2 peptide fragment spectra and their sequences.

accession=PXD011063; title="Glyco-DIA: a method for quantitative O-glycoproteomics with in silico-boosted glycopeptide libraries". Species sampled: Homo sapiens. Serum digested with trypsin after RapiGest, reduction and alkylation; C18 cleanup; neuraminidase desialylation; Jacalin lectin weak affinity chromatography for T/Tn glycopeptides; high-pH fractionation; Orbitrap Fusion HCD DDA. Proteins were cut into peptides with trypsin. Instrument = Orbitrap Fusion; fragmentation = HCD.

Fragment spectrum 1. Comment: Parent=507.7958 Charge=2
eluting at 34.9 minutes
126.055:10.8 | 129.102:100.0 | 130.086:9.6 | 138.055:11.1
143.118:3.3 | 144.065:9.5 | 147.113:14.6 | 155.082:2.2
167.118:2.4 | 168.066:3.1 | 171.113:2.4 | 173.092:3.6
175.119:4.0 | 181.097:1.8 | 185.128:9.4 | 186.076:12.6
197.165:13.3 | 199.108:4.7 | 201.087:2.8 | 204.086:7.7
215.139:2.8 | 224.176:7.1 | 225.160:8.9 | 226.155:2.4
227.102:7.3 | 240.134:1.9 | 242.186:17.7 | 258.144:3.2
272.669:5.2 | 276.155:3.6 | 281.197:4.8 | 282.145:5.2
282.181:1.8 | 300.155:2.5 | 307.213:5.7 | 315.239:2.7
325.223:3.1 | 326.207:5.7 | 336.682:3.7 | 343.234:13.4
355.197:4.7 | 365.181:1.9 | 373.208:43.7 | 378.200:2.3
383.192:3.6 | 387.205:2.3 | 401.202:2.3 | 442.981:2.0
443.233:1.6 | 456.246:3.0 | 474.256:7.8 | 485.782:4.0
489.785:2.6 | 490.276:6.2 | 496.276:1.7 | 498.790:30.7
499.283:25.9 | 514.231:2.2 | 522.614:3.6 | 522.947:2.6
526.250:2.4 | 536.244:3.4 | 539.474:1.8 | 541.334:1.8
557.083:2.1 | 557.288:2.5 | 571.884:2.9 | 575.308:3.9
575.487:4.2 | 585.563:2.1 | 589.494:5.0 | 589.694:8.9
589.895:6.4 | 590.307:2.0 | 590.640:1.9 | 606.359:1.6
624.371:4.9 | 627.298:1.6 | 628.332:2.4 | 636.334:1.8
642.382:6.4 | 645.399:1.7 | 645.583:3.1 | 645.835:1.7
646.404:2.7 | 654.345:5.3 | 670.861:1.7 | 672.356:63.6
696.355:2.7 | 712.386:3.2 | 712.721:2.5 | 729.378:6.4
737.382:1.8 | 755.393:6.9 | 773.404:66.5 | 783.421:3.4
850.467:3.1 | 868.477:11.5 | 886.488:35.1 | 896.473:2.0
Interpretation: KLTPTTPEK (0.99)
Annotation: 129.102 [y1-H2O] | 130.086 [y1-NH3] | 147.113 [y1] | 171.113 [internal-TP-CO] | 181.097 [internal-TP-H2O] | 199.108 [internal-TP] | 215.139 [internal-LT] | 224.176 [b2-H2O] | 225.160 [b2-NH3] | 227.102 [internal-PE] | 242.186 [b2] | 258.144 [y2-H2O] | 276.155 [y2] | 282.145 [internal-TPT-H2O] | 300.155 [internal-TPT] | 315.239 [a3] | 325.223 [b3-H2O] | 326.207 [b3-NH3] | 336.682 [y6++] | 343.234 [b3] | 355.197 [y3-H2O] | 373.208 [y3] | 378.200 [y7-H2O++] | 387.205 [y7++] | 401.202 [internal-TPTT] | 456.246 [y4-H2O] | 474.256 [y4] | 498.790 [precursor-H2O++] | 499.283 [precursor-NH3++] | 526.250 [internal-PTTPE] | 541.334 [b5] | 557.288 [y5-H2O] | 575.308 [y5] | 624.371 [b6-H2O] | 642.382 [b6] | 654.345 [y6-H2O] | 672.356 [y6] | 755.393 [y7-H2O] | 773.404 [y7] | 850.467 [b8-H2O] | 868.477 [b8] | 886.488 [y8]

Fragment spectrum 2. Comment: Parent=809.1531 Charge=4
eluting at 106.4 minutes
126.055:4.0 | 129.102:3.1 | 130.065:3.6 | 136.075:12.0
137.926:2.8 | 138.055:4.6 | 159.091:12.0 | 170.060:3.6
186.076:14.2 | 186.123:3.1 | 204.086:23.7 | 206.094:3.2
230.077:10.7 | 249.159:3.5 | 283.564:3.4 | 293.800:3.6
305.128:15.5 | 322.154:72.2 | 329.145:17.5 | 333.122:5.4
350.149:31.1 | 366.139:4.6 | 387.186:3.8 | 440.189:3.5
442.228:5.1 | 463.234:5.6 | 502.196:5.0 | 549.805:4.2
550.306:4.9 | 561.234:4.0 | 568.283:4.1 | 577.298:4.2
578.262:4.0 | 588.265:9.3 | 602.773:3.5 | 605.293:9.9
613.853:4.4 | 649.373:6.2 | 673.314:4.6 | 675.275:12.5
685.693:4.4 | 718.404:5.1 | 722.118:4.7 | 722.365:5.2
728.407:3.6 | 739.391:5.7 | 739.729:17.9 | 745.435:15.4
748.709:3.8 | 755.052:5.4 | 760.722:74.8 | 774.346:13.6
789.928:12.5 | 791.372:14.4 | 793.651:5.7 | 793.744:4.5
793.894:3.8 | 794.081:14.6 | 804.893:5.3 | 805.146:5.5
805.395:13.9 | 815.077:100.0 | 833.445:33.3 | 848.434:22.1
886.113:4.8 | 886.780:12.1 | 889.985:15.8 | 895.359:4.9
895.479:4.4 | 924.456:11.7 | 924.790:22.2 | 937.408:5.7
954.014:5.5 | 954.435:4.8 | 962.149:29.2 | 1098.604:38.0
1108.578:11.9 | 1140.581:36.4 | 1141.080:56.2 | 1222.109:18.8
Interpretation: WYLDNVYPEM(+15.99)QISGSHAKPQQPIFVNR (0.99)
Annotation: 136.075 [immonium Y] | 159.091 [immonium W] | 230.077 [internal-DN] | 322.154 [a2] | 329.145 [internal-DNV] | 350.149 [b2] | 442.228 [internal-LDNV] | 463.234 [b3] | 502.196 [internal-PEM(+15.99)Q] | 549.805 [y9++] | 550.306 [y9++ 13C] | 578.262 [b4] | 613.853 [y10++] | 649.373 [y11++] | 675.275 [b5-NH3] | 728.407 [y6-NH3] | 745.435 [y6] | 760.722 [y20+++] | 774.346 [b6-NH3] | 789.928 [y14++] | 791.372 [b6] | 804.893 [precursor-NH3++++] | 805.146 [precursor-NH3++++ 13C] | 805.395 [precursor-NH3++++ 13C2] | 815.077 [y21+++] | 833.445 [y15++] | 886.113 [y23+++] | 889.985 [y16++] | 924.456 [y24+++] | 924.790 [y24+++ 13C] | 937.408 [b7-NH3] | 954.014 [y17++] | 954.435 [b7] | 962.149 [y25+++] | 1098.604 [y9] | 1108.578 [y20-CH4SO++] | 1140.581 [y20++] | 1141.080 [y20++ 13C] | 1222.109 [y21++]